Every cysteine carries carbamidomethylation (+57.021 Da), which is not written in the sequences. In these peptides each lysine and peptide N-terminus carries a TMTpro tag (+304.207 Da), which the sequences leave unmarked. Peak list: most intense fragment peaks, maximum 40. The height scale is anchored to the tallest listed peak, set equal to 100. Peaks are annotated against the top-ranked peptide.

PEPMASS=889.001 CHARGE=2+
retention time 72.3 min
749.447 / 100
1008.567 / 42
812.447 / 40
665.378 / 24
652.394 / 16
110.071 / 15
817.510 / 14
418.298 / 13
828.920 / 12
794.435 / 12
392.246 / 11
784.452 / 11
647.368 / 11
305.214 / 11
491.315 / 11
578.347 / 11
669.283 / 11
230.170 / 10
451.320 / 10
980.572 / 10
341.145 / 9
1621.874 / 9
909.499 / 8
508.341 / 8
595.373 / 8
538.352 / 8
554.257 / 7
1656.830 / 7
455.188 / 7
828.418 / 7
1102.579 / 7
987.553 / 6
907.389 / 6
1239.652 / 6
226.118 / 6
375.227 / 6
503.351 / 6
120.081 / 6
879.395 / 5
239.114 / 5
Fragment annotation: y1+ +K at 451.320 | y2+ +S at 538.352 | b1+ +L at 418.298 | b8+ at 1239.652 | whole tag at 305.214
Sequence: LQNTSLYDSK
Estimated confidence: 75%
Other contenders: LHQEAPSNSGK picked at isotope +1, probability 10%
More than one peptide fits the precursor and some of the fragments.
Measured neutral mass: 1775.987 Da
Likely interfering peptide: SVSSFPVPQDNVDTHPGSGK/3 at m/z 888.47, with b2+ at 491.315 | y2+ at 508.341 | b3+ at 578.347 | y3+ at 595.373 | y4+ at 652.394 | b4+ at 665.378 | y5+ at 749.447 | b5+ at 812.447 | b6+ at 909.499 | y7+ at 987.553 | b7+ at 1008.567 | y8+ at 1102.579

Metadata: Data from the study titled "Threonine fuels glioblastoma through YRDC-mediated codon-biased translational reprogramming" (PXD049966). The sample originates from Homo sapiens. Sample conditions: strain: GSC456; material: glioblastoma stem cells; health: glioblastoma; fraction: 04. Proteins were proteolysed with trypsin. The peptide ions were fragmented by HCD; the mass spectrometer was Orbitrap Fusion Lumos.